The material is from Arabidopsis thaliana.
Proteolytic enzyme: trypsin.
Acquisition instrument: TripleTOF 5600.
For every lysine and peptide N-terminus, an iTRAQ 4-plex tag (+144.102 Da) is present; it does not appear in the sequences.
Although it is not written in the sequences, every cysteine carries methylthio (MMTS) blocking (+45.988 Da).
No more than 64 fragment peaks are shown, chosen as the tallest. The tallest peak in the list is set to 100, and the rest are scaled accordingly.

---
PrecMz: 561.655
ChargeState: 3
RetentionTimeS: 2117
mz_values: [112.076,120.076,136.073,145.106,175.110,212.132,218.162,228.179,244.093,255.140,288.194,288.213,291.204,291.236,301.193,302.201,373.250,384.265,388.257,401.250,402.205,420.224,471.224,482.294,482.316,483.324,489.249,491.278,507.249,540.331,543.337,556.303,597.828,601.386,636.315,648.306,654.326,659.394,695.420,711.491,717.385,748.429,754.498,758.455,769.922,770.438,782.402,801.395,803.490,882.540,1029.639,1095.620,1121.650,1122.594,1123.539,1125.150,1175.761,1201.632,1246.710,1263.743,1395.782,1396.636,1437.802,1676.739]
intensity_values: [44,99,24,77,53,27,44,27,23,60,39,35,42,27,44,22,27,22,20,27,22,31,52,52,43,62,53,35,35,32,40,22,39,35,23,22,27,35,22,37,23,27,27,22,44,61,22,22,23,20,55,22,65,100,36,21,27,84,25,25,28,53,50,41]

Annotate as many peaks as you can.
y4+ (482.316), y7+ +FQK (1029.639), y9+ +SF (1263.743), y11+ +SS (1437.802), b3+ +TSS (420.224), b4+ +S (507.249), b5+ +F (654.326), b6+ +F (801.395), y9-NH3+ (1246.710), b4-H2O+ (489.249), b5-H2O+ (636.315), a1+ (218.162)

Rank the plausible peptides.
TSSSFFQKPIPR (confidence 99%)

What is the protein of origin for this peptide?
Callose synthase 9 (CALS9, Q9SFU6), residues 451 to 462; number of other genes with the same peptide: 2.